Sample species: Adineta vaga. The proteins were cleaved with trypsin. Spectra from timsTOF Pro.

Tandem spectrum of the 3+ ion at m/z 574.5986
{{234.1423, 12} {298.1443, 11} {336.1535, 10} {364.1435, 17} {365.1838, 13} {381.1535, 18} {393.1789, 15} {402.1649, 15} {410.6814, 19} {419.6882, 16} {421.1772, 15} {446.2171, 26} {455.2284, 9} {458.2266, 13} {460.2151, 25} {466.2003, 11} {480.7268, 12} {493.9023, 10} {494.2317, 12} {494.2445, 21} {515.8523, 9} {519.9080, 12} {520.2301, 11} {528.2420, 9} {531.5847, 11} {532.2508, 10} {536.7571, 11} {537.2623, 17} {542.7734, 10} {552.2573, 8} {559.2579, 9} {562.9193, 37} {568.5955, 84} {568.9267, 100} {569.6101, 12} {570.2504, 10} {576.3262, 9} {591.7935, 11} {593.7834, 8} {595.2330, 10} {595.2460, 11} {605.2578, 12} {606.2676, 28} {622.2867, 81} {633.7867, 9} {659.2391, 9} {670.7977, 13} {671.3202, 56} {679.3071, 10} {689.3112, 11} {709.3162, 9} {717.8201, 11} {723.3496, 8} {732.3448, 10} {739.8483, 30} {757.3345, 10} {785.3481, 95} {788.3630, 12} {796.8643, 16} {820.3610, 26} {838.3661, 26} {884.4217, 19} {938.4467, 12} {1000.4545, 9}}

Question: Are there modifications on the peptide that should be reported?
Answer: No.

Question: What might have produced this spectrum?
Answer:
  ENHVDKDVYQEMSK: 99%

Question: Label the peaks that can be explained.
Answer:
  568.9267 prec-NH3³⁺
  785.3481 y(6)
  568.5955 prec-H2O³⁺
  622.2867 y(5)
  671.3202 y(11)²⁺
  739.8483 y(12)²⁺
  606.2676 b(10)-NH3²⁺
  838.3661 b(7)
  820.3610 b(7)-H2O
  460.2151 b(8)-H2O²⁺
  884.4217 y(7)
  410.6814 b(7)-H2O²⁺
  381.1535 b(3)
  419.6882 b(7)²⁺
  796.8643 y(13)²⁺
  393.1789 y(6)²⁺
  458.2266 internal-VDKD
  670.7977 b(11)-NH3²⁺
  365.1838 y(3)
  234.1423 y(2)
  494.2317 y(4)
  605.2578 y(5)-NH3
  788.3630 y(13)-NH3²⁺
  595.2460 b(5)
  531.5847 y(13)³⁺
  679.3071 b(11)²⁺
  723.3496 b(6)